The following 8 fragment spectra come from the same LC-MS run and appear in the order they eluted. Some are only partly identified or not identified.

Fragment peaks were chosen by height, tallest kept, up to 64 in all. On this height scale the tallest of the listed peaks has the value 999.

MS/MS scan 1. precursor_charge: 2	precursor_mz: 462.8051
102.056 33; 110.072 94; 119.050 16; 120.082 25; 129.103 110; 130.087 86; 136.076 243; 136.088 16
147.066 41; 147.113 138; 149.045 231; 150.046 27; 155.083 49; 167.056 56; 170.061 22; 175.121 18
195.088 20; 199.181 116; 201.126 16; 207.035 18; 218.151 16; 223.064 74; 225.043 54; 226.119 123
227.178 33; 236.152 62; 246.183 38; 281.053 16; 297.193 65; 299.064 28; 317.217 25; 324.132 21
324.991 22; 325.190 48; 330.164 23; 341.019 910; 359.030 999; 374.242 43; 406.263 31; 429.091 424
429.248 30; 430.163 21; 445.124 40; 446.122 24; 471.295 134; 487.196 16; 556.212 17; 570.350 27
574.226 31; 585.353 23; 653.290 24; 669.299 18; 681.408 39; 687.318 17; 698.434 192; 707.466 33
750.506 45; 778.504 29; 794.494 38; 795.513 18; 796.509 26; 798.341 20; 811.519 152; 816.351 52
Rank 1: ILLRPNAK
Match probability: 0.99
Other contenders: none
Neutral mass: 923.596 Da
Fragment matches:
102.056 33 ?; 110.072 94 ?; 119.050 16 ?; 120.082 25 ?; 129.103 110 y1-H2O; 130.087 86 y1-NH3; 136.076 243 ?; 136.088 16 ?
147.066 41 ?; 147.113 138 y1; 149.045 231 ?; 150.046 27 ?; 155.083 49 ?; 167.056 56 ?; 170.061 22 ?; 175.121 18 ?
195.088 20 ?; 199.181 116 a2; 201.126 16 y2-NH3; 207.035 18 ?; 218.151 16 y2; 223.064 74 ?; 225.043 54 ?; 226.119 123 ?
227.178 33 b2; 236.152 62 ?; 246.183 38 ?; 281.053 16 ?; 297.193 65 ?; 299.064 28 ?; 317.217 25 ?; 324.132 21 ?
324.991 22 ?; 325.190 48 ?; 330.164 23 ?; 341.019 910 ?; 359.030 999 ?; 374.242 43 ?; 406.263 31 y7++; 429.091 424 ?
429.248 30 y4; 430.163 21 ?; 445.124 40 ?; 446.122 24 ?; 471.295 134 ?; 487.196 16 ?; 556.212 17 ?; 570.350 27 ?
574.226 31 ?; 585.353 23 y5; 653.290 24 ?; 669.299 18 ?; 681.408 39 y6-NH3; 687.318 17 ?; 698.434 192 y6; 707.466 33 b6
750.506 45 a7; 778.504 29 b7; 794.494 38 y7-NH3; 795.513 18 ?; 796.509 26 ?; 798.341 20 ?; 811.519 152 y7; 816.351 52 ?

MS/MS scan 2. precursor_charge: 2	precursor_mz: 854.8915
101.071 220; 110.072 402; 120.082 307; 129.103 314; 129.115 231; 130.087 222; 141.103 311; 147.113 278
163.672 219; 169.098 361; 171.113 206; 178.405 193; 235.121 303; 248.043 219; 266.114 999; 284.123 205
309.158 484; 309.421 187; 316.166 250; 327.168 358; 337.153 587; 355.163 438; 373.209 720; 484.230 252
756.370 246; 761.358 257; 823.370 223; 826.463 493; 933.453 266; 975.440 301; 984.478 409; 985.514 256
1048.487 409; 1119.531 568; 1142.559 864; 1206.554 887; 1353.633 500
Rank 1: EGPAFSADLYM[Oxidation]HPEK isolated at M+1
Match probability: 0.99
Other contenders: none
Neutral mass: 1707.768 Da (M+1 peak)
Fragment matches:
101.071 220 ?; 110.072 402 immonium H; 120.082 307 immonium F; 129.103 314 y1-H2O; 129.115 231 ?; 130.087 222 y1-NH3; 141.103 311 internal PA-CO; 147.113 278 y1
163.672 219 ?; 169.098 361 internal PA; 171.113 206 ?; 178.405 193 ?; 235.121 303 internal HP; 248.043 219 ?; 266.114 999 b3-H2O; 284.123 205 b3
309.158 484 ?; 309.421 187 ?; 316.166 250 internal PAF; 327.168 358 a4; 337.153 587 b4-H2O; 355.163 438 b4; 373.209 720 y3; 484.230 252 ?
756.370 246 y6-CH4SO; 761.358 257 y13++; 823.370 223 ?; 826.463 493 ?; 933.453 266 y7; 975.440 301 ?; 984.478 409 y8-CH4SO; 985.514 256 ?
1048.487 409 y8; 1119.531 568 y9; 1142.559 864 y10-CH4SO; 1206.554 887 y10; 1353.633 500 y11

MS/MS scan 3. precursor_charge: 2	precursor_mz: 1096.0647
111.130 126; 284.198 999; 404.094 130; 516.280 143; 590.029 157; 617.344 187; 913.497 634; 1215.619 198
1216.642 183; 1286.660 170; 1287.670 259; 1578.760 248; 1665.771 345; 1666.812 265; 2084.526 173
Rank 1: GLILQSYEANSTPAQHVYAK isolated at M+1
Match probability: 0.80
Other contenders: GLILQ[Deamidated]SYEANSTPAQHVYAK [0.10]
Either deamidation, or the instrument picked a heavier isotope.
Neutral mass: 2190.115 Da (M+1 peak)
Fragment matches, assuming the first:
111.130 126 ?; 284.198 999 b3; 404.094 130 ?; 516.280 143 ?; 590.029 157 ?; 617.344 187 y5; 913.497 634 y8; 1215.619 198 y11
1216.642 183 ?; 1286.660 170 y12; 1287.670 259 y12 iso1; 1578.760 248 y14; 1665.771 345 ?; 1666.812 265 ?; 2084.526 173 ?

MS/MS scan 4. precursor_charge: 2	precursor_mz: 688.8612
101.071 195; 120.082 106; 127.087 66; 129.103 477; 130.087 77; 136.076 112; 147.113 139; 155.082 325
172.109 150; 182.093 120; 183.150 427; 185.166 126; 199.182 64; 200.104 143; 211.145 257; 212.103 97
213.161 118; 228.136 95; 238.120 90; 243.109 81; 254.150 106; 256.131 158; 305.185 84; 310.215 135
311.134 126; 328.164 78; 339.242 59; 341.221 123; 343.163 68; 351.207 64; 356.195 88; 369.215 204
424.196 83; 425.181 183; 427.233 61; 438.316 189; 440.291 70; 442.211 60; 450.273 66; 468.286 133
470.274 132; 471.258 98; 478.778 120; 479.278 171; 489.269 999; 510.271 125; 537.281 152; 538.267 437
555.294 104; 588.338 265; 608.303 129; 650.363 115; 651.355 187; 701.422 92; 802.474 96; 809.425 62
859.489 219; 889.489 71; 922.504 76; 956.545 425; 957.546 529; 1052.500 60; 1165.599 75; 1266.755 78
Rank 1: no confident match
Neutral mass: 1375.708 Da

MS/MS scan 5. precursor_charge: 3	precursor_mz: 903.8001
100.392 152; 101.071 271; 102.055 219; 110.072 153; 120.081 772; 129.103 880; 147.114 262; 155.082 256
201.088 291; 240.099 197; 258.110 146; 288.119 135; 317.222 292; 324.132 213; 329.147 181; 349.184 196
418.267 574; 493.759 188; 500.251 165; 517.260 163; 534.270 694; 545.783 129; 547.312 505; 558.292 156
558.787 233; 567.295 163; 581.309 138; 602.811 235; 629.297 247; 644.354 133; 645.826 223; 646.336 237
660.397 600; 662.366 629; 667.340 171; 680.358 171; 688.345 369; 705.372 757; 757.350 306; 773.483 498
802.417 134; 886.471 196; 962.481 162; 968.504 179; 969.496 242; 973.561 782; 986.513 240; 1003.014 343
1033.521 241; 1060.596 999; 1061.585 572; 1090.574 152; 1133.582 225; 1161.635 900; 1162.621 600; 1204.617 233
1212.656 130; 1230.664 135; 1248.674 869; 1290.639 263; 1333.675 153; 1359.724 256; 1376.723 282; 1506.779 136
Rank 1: [Carbamyl]-KPIHADPPSFAEQSTSAEILETGIK
Match probability: 0.70
Other contenders: K[Carbamyl]PIHADPPSFAEQSTSAEILETGIK [0.05]; another sequence or form [0.25]
Positional isomers that this scan does not fully resolve.
Neutral mass: 2708.378 Da
Fragment matches, assuming the first:
100.392 152 ?; 101.071 271 immonium Q; 102.055 219 immonium E; 110.072 153 immonium H; 120.081 772 immonium F; 129.103 880 y1-H2O; 147.114 262 y1; 155.082 256 ?
201.088 291 internal AE; 240.099 197 internal EQ-H2O; 258.110 146 internal EQ; 288.119 135 internal SAE; 317.222 292 y3; 324.132 213 internal HAD; 329.147 181 internal AEQ; 349.184 196 ?
418.267 574 y4; 493.759 188 b9++; 500.251 165 internal PPSFA; 517.260 163 ?; 534.270 694 internal PIHAD; 545.783 129 ?; 547.312 505 y5; 558.292 156 b10-H2O++
558.787 233 b10-NH3++; 567.295 163 b10++; 581.309 138 ?; 602.811 235 b11++; 629.297 247 internal PPSFAE; 644.354 133 ?; 645.826 223 ?; 646.336 237 ?
660.397 600 y6; 662.366 629 ?; 667.340 171 b12++; 680.358 171 y13-NH3++; 688.345 369 b6-NH3; 705.372 757 b6; 757.350 306 ?; 773.483 498 y7
802.417 134 b7; 886.471 196 ?; 962.481 162 ?; 968.504 179 b9-H2O; 969.496 242 b9-NH3; 973.561 782 y9; 986.513 240 b9; 1003.014 343 y19++
1033.521 241 ?; 1060.596 999 y10; 1061.585 572 ?; 1090.574 152 ?; 1133.582 225 b10; 1161.635 900 y11; 1162.621 600 ?; 1204.617 233 b11
1212.656 130 ?; 1230.664 135 y12-H2O; 1248.674 869 y12; 1290.639 263 ?; 1333.675 153 b12; 1359.724 256 ?; 1376.723 282 y13; 1506.779 136 ?

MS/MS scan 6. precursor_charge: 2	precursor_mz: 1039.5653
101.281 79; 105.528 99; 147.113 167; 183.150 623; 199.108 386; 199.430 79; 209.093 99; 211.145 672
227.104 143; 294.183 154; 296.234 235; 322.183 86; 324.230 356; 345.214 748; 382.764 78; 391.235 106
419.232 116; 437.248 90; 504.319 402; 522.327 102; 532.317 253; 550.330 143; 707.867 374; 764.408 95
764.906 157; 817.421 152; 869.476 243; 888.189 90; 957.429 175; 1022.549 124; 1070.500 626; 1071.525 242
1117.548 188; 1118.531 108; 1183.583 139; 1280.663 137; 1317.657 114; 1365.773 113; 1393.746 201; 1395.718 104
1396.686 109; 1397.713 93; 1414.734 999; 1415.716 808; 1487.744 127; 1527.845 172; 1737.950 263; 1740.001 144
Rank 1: EPIPIIPTVHYNMGGIPTK isolated at M+1
Match probability: 0.99
Other contenders: none
Neutral mass: 2077.116 Da (M+1 peak)
Fragment matches:
101.281 79 ?; 105.528 99 ?; 147.113 167 y1; 183.150 623 internal PI-CO; 199.108 386 a2; 199.430 79 ?; 209.093 99 b2-H2O; 211.145 672 internal PI
227.104 143 b2; 294.183 154 ?; 296.234 235 ?; 322.183 86 b3-H2O; 324.230 356 internal IPI; 345.214 748 y3; 382.764 78 ?; 391.235 106 ?
419.232 116 b4-H2O; 437.248 90 b4; 504.319 402 ?; 522.327 102 ?; 532.317 253 b5-H2O; 550.330 143 b5; 707.867 374 y13++; 764.408 95 y14++
764.906 157 y14++ iso1; 817.421 152 y8; 869.476 243 y16++; 888.189 90 ?; 957.429 175 ?; 1022.549 124 ?; 1070.500 626 ?; 1071.525 242 ?
1117.548 188 y10; 1118.531 108 ?; 1183.583 139 ?; 1280.663 137 ?; 1317.657 114 y12; 1365.773 113 ?; 1393.746 201 ?; 1395.718 104 ?
1396.686 109 y13-H2O; 1397.713 93 y13-NH3; 1414.734 999 y13; 1415.716 808 ?; 1487.744 127 ?; 1527.845 172 ?; 1737.950 263 y16; 1740.001 144 ?

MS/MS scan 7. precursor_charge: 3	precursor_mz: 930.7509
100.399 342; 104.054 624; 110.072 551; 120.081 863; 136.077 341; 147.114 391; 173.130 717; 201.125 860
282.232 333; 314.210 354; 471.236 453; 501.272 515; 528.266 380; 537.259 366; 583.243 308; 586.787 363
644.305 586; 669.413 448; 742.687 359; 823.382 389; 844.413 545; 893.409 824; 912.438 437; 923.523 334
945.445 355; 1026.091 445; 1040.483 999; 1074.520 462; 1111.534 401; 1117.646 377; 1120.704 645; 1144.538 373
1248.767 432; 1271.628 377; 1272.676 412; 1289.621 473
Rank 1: ADRQPEFTQVDMEMAFANSEDVMK isolated at M+1
Match probability: 0.90
Other contenders: none
Neutral mass: 2789.231 Da (M+1 peak)
Fragment matches:
100.399 342 ?; 104.054 624 immonium M; 110.072 551 ?; 120.081 863 immonium F; 136.077 341 ?; 147.114 391 y1; 173.130 717 ?; 201.125 860 ?
282.232 333 ?; 314.210 354 ?; 471.236 453 b4; 501.272 515 ?; 528.266 380 ?; 537.259 366 b9++; 583.243 308 ?; 586.787 363 b10++
644.305 586 b11++; 669.413 448 ?; 742.687 359 ?; 823.382 389 ?; 844.413 545 b7; 893.409 824 y8; 912.438 437 ?; 923.523 334 ?
945.445 355 b8; 1026.091 445 ?; 1040.483 999 y9; 1074.520 462 ?; 1111.534 401 y10; 1117.646 377 ?; 1120.704 645 ?; 1144.538 373 ?
1248.767 432 ?; 1271.628 377 ?; 1272.676 412 ?; 1289.621 473 ?

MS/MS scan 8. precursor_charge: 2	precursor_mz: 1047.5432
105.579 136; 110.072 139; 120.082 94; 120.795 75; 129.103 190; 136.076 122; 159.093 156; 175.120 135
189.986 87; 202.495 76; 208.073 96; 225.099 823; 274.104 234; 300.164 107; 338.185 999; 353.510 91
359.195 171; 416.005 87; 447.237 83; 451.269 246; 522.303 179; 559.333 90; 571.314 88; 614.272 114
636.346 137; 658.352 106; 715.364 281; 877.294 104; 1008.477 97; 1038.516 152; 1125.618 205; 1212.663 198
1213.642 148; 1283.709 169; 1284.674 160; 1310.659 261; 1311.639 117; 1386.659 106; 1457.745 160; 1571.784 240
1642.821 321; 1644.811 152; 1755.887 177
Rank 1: SHLLANFSSDLLQELSYR isolated at M+1
Match probability: 0.90
Other contenders: none
Neutral mass: 2093.072 Da (M+1 peak)
Fragment matches:
105.579 136 ?; 110.072 139 immonium H; 120.082 94 immonium F; 120.795 75 ?; 129.103 190 ?; 136.076 122 immonium Y; 159.093 156 ?; 175.120 135 y1
189.986 87 ?; 202.495 76 ?; 208.073 96 ?; 225.099 823 b2; 274.104 234 ?; 300.164 107 ?; 338.185 999 b3; 353.510 91 ?
359.195 171 ?; 416.005 87 ?; 447.237 83 ?; 451.269 246 b4; 522.303 179 b5; 559.333 90 ?; 571.314 88 ?; 614.272 114 ?
636.346 137 b6; 658.352 106 ?; 715.364 281 ?; 877.294 104 ?; 1008.477 97 ?; 1038.516 152 p-NH3++; 1125.618 205 ?; 1212.663 198 ?
1213.642 148 ?; 1283.709 169 ?; 1284.674 160 ?; 1310.659 261 y11; 1311.639 117 ?; 1386.659 106 ?; 1457.745 160 y12; 1571.784 240 y13
1642.821 321 y14; 1644.811 152 ?; 1755.887 177 b16

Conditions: Taxonomy: Saccharomyces cerevisiae. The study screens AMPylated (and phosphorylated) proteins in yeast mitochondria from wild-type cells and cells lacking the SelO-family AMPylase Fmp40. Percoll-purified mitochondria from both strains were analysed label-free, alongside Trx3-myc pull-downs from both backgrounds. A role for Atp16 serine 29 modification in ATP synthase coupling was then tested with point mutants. Recorded for this sample: material: mitochondria; genotype: wild type; method: Orbitrap Exploris 480, DDA positive mode. The peptides come from proteins digested with trypsin. Tandem mass spectra were obtained by HCD.